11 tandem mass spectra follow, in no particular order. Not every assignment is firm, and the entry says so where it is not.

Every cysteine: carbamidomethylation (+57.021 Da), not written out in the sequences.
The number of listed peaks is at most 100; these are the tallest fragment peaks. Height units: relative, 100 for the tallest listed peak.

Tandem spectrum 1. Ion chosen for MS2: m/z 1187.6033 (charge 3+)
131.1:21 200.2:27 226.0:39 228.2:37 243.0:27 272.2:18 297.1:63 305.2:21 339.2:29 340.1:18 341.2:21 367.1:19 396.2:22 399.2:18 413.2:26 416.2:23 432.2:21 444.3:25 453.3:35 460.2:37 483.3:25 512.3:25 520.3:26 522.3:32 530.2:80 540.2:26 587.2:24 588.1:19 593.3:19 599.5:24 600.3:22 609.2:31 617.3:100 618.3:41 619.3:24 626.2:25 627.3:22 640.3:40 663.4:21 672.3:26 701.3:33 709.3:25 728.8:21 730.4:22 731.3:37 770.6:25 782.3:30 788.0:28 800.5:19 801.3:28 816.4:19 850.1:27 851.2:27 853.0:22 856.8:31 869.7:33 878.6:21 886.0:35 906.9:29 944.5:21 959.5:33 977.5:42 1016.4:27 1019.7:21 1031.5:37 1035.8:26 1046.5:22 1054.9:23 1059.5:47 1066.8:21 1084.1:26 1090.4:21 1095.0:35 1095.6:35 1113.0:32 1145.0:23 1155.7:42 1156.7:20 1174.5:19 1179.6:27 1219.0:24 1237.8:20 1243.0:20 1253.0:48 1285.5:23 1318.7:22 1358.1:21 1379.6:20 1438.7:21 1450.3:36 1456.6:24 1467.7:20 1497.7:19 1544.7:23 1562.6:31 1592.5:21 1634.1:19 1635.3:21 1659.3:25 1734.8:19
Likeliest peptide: not identified

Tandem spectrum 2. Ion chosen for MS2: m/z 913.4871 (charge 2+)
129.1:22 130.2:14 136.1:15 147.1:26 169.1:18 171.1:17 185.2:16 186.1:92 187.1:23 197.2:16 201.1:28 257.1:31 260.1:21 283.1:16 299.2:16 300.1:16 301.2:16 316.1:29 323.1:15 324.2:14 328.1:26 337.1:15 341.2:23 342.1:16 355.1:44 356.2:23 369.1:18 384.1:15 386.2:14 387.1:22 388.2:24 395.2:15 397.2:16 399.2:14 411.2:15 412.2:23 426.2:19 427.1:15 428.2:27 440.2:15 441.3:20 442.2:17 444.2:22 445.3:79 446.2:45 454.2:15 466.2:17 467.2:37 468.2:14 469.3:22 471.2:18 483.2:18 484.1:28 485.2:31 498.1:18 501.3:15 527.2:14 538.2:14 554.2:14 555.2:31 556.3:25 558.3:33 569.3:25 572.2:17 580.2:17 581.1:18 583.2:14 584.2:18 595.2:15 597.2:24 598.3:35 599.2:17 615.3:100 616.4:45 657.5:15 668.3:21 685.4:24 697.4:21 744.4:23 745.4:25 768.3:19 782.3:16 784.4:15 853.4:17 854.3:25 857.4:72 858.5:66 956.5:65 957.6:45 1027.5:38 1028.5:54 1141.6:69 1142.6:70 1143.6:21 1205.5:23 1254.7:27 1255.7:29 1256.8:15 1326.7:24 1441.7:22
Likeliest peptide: unidentified

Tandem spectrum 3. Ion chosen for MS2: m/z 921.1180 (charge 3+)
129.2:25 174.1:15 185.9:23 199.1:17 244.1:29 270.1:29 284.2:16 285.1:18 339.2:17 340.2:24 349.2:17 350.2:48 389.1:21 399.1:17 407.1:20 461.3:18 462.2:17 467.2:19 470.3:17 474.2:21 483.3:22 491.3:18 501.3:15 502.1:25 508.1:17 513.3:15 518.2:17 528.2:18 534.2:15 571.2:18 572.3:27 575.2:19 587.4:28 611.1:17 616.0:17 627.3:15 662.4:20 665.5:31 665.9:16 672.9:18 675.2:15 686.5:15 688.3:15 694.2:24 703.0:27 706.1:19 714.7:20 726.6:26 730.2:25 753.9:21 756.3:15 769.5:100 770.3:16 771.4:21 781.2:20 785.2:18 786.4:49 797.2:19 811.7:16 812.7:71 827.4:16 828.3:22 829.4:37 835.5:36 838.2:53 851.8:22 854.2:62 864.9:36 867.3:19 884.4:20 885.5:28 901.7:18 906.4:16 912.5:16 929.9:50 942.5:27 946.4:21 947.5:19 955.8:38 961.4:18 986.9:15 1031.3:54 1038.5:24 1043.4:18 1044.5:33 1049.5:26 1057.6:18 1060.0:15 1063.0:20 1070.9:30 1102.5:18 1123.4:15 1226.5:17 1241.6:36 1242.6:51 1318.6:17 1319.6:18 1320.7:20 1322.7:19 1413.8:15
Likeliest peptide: no reliable match

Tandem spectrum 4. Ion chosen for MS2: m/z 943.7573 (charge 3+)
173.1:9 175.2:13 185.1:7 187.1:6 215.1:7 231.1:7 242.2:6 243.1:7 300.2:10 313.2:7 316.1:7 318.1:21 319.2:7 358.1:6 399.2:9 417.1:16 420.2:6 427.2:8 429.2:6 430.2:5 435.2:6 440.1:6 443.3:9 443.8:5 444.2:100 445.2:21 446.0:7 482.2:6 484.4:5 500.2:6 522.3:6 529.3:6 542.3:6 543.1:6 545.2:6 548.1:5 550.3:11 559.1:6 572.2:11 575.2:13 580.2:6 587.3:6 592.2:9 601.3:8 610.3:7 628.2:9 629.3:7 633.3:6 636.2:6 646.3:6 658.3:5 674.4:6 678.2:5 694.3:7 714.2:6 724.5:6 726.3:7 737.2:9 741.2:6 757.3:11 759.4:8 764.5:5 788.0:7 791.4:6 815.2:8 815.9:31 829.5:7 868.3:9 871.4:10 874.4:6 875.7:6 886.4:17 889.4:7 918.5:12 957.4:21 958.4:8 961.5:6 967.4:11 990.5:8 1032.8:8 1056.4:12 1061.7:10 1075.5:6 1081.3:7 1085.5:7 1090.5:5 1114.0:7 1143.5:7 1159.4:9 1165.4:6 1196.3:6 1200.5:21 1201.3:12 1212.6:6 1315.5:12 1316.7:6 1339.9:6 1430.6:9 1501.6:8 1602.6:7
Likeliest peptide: none found

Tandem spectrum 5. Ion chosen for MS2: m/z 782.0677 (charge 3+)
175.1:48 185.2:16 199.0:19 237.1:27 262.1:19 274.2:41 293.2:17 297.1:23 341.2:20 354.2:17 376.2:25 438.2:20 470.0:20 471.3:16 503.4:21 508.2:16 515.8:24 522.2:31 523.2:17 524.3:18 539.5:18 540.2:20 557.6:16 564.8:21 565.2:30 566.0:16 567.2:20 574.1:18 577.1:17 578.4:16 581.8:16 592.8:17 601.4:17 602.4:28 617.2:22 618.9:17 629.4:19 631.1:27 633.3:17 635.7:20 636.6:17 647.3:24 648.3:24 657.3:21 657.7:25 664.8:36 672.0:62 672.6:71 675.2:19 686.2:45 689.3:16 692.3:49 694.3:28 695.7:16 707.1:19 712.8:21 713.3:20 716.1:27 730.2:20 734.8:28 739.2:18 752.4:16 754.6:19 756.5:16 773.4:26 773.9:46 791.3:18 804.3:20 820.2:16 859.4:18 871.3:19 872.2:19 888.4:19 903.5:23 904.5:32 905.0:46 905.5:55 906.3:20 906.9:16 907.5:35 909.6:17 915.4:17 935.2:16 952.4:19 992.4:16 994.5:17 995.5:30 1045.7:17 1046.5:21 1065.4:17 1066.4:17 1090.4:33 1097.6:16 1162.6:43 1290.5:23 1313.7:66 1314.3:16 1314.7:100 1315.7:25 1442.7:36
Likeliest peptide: unassigned

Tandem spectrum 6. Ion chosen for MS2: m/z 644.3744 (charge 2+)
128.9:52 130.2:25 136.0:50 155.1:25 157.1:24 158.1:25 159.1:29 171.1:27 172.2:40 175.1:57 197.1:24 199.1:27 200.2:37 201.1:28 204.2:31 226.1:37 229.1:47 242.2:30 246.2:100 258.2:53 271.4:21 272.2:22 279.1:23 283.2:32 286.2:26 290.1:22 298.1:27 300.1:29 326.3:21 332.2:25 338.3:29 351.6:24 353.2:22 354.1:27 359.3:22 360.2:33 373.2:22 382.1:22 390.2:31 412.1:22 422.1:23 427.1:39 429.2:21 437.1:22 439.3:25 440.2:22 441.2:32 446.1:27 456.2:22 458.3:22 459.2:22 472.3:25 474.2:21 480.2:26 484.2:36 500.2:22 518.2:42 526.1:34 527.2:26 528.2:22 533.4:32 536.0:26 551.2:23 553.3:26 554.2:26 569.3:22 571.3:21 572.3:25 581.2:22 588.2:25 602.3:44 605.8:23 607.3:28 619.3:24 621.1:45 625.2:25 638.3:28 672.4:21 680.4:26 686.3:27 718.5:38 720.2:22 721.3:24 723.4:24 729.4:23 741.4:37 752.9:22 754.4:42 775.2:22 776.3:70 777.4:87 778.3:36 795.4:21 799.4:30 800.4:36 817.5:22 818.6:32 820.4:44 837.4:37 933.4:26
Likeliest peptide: GNQGNVFVLIKV
Confidence in the match: 0.95
Close rivals: none close
Modified residues: none; Precursor mass error: -0.3 ppm; Explained intensity: 12%; Protein: PAP fibrillin (Tery_4591, Q10W07)
Fragment ions: 246.2: y2+, 172.2: b2+, 718.5: y6+, 283.2: b3-NH3+, 300.1: b3+, 155.1: b2-NH3+, 472.3: y4+, 359.3: y3+, 817.5: y7+, 272.2: a3+, 571.3: y5+

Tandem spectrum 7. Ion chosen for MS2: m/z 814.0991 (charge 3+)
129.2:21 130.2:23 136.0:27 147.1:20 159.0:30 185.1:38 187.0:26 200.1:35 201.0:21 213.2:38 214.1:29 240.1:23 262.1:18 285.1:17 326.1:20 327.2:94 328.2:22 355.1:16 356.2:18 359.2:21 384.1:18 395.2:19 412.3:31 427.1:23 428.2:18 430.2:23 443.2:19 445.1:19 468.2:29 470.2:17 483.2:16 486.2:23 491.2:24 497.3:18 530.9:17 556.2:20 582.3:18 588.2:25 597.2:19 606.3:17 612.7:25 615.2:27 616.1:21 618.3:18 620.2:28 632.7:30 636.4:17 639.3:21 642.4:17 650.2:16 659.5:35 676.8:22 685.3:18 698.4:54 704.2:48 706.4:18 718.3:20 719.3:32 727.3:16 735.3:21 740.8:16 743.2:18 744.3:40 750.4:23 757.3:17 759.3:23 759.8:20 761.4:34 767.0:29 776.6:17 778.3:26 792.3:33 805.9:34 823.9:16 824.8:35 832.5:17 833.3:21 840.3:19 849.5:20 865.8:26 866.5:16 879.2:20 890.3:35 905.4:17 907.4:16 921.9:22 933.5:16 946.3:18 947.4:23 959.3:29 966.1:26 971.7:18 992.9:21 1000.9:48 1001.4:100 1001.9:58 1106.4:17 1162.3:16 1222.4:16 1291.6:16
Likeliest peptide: unidentified

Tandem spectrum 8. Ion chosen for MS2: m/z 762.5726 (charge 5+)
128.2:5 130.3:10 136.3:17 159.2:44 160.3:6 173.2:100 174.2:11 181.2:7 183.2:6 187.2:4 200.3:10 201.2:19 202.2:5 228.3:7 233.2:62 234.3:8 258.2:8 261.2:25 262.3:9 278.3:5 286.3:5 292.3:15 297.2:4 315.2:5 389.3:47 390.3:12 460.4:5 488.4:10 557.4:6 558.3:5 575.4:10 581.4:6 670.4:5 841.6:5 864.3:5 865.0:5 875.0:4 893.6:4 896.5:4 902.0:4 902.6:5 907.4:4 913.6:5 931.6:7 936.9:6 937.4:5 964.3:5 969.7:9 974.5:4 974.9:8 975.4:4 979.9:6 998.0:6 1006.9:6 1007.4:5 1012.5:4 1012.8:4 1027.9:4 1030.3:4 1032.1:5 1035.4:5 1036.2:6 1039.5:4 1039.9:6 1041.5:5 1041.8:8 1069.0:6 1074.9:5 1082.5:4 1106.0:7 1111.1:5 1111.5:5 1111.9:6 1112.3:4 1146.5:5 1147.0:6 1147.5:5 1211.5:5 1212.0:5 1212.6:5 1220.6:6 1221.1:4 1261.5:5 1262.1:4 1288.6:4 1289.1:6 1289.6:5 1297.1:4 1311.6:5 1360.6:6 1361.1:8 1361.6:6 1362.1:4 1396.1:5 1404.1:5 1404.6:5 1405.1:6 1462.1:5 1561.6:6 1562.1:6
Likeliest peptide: no peptide assigned

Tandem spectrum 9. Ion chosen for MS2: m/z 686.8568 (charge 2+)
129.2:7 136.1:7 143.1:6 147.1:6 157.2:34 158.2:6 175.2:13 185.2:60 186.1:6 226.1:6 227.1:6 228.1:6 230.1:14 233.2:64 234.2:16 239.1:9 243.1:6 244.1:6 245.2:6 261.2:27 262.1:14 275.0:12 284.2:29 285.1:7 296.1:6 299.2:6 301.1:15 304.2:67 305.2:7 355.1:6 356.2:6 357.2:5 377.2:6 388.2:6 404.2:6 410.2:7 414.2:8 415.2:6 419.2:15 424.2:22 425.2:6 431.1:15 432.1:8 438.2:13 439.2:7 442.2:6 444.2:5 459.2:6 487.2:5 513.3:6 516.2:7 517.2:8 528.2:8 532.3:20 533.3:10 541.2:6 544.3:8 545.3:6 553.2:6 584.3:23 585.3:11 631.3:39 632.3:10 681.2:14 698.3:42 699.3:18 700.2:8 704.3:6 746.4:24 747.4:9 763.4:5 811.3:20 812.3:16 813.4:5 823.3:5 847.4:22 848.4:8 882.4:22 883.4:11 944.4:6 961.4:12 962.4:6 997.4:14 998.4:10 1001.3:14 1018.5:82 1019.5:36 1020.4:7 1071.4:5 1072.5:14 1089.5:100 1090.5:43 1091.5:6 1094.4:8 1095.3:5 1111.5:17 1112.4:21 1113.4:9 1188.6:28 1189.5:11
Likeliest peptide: not identified

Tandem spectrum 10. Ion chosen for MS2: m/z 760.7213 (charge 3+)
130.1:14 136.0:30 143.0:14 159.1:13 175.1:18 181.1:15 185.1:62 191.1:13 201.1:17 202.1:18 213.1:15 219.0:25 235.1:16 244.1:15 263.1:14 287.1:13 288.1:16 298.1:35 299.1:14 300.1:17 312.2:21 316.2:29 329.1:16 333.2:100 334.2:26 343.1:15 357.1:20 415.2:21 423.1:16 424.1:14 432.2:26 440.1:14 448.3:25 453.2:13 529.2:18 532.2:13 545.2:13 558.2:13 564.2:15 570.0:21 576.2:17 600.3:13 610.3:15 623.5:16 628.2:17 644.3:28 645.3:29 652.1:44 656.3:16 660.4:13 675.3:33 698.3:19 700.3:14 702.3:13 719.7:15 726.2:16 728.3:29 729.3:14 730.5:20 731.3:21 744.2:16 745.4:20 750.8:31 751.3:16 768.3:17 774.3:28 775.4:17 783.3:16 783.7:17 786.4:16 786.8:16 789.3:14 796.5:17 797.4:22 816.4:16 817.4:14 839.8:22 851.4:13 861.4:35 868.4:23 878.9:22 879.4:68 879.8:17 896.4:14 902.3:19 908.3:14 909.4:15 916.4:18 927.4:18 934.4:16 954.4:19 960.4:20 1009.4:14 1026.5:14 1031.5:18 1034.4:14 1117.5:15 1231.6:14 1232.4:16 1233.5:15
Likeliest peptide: no reliable match

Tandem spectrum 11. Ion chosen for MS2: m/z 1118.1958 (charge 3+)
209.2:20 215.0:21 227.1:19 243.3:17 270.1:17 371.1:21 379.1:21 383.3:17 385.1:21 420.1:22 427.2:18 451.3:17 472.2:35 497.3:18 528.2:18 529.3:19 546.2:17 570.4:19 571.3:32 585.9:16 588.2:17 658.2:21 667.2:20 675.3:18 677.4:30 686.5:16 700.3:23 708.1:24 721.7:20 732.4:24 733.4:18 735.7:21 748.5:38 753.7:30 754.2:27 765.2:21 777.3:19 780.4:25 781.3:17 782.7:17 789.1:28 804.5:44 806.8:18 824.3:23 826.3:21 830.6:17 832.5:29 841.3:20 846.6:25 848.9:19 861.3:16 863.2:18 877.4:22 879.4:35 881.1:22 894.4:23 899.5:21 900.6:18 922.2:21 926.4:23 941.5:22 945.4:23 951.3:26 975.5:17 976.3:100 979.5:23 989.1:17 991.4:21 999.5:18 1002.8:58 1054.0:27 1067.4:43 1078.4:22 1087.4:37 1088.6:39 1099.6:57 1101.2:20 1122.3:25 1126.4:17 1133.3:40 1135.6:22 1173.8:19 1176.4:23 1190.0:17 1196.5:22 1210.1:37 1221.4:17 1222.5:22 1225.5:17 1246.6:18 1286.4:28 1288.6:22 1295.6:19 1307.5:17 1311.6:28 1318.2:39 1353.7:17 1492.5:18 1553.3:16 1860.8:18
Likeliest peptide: no peptide assigned

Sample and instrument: The sample analysed here came from Trichodesmium erythraeum IMS101. Proteins extracted, embedded in polyacrylamide tube gel, reduced, alkylated, trypsin digested, peptides extracted; label-free LC-MS/MS on Orbitrap Fusion. Sample conditions: strain: IMS101. The proteins had been digested by trypsin. What were the spectra measured on? Orbitrap Fusion. Low-resolution MS/MS; allow 0.5 m/z on fragment masses.